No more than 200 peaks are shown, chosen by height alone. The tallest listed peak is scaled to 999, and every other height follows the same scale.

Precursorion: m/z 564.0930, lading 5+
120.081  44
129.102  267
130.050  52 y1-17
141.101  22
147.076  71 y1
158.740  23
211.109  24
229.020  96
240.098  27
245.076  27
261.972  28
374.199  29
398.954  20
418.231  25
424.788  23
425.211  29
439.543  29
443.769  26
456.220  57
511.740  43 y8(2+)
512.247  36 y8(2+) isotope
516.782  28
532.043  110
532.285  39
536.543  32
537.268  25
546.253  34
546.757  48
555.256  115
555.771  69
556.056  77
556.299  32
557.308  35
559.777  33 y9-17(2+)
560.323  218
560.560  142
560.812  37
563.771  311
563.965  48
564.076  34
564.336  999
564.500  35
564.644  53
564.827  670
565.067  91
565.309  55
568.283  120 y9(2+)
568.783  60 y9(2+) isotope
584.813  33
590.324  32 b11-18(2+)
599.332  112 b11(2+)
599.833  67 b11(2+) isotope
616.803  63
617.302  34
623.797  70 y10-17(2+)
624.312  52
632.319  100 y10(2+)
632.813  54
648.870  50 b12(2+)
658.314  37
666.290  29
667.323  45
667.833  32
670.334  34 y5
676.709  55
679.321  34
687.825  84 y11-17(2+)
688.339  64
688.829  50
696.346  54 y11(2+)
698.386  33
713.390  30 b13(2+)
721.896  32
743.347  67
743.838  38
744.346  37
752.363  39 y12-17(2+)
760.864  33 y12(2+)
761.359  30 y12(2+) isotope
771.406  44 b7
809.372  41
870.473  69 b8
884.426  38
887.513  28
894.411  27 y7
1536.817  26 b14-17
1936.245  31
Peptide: KVQTANEVKQAVEQQIQSHRETHQ, fairly high, 90%
Elemental formula: C117H194N40O41
Precursor error: -1.4 ppm
Explained intensity: 21%
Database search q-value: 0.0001
Protein's organism: Homo sapiens
Neutral mass: 2815.429 Da
Stretches of unproven order: K1-E7, K9-A11, S18-H19, R20-H23

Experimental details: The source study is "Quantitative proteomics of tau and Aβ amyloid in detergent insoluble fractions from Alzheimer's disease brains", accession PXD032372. Organism(s): Homo sapiens. Experimental condition: material: frontal cortex; clinical group: Alzheimer's disease. Digested with Lys-N. MS instrument: Orbitrap Eclipse | fragmentation: HCD.